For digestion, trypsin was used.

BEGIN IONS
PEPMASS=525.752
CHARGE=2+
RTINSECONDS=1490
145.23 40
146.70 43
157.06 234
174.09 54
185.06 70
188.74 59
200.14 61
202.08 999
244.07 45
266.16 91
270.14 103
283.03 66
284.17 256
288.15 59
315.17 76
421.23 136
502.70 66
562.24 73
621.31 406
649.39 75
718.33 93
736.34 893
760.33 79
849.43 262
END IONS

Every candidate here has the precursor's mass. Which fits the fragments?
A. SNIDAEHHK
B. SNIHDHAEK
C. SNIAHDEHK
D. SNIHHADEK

Chosen: A (SNIDAEHHK). Matched fragment ions of the b and y series: 7 for A, 4 for B, 5 for C and 4 for D.

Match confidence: very strong
Labelled peaks:
* 174.09 = a2
* 185.06 = b2-NH3
* 202.08 = b2
* 266.16 = y2-H2O
* 284.17 = y2
* 315.17 = b3
* 421.23 = y3
* 621.31 = y5
* 718.33 = y6-H2O
* 736.34 = y6
* 849.43 = y7